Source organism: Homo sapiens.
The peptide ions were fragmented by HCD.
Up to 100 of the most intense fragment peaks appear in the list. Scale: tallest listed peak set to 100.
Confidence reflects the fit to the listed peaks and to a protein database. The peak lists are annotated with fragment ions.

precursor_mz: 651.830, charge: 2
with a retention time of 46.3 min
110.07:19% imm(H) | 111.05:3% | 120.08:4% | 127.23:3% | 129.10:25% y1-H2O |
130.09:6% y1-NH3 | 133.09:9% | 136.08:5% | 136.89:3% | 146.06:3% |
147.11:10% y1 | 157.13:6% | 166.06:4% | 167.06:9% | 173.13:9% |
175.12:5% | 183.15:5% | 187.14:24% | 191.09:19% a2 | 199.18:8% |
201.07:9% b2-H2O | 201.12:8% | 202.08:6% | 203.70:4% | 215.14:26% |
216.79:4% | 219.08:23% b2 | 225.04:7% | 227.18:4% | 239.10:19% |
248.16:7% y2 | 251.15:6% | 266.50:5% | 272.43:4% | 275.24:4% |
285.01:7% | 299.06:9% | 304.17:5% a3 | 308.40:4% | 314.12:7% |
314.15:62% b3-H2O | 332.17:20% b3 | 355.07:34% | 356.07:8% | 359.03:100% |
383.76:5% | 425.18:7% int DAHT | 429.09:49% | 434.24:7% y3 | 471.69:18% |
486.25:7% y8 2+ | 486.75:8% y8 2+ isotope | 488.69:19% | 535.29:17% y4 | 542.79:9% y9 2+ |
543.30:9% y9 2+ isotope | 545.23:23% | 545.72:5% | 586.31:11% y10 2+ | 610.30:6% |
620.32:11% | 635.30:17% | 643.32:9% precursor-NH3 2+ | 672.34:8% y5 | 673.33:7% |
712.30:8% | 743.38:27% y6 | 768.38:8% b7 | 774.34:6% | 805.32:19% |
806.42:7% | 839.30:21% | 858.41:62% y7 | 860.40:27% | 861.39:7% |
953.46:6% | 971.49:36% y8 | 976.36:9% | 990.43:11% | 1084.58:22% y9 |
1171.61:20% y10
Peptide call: MSLLDAHTWTK [0.99]
Mods: none; Theoretical neutral mass: 1301.6438 Da; Explained intensity: 42%; Backbone bonds with an ion: 10 of 10; Residues the ladder does not order: none